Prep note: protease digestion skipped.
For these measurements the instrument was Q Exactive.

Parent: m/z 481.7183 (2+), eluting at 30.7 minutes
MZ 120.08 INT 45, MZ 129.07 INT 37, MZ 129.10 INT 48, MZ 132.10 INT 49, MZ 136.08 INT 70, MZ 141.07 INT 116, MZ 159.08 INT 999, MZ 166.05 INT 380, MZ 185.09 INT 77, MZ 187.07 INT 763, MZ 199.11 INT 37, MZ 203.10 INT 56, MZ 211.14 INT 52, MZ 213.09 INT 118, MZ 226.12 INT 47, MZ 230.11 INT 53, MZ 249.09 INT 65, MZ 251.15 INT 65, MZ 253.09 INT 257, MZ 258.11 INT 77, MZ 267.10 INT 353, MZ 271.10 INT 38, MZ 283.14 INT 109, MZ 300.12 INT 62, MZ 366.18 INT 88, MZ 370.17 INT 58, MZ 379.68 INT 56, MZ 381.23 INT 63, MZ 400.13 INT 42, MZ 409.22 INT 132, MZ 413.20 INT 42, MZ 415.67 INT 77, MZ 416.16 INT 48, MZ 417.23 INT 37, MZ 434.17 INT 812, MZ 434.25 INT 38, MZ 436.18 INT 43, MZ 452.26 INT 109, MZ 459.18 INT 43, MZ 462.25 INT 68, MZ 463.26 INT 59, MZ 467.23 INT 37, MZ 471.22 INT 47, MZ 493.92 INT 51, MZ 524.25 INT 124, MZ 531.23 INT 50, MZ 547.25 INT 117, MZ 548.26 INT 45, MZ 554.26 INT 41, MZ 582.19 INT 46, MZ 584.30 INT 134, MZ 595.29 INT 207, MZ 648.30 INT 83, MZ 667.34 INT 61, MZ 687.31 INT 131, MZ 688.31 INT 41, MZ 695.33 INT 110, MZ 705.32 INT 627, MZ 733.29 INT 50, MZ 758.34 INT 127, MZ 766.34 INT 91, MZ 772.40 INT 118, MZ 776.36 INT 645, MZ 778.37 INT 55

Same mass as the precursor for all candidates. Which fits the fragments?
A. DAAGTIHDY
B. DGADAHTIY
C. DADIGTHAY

DAAGTIHDY (A).

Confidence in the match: 99%
Matched peaks:
int AG 129.07
Y immonium 136.08
a2+ 159.08
b2+ 187.07
a3+ 230.11
int IH 251.15
int HD 253.09
b3+ 258.11
int IHD 366.18
y7-H2O++ 379.68
int GTIH 409.22
y3-H2O+ 416.16
y3+ 434.17
y4+ 547.25
y5+ 648.30
y6-H2O+ 687.31
y6+ 705.32
y7-H2O+ 758.34
y7+ 776.36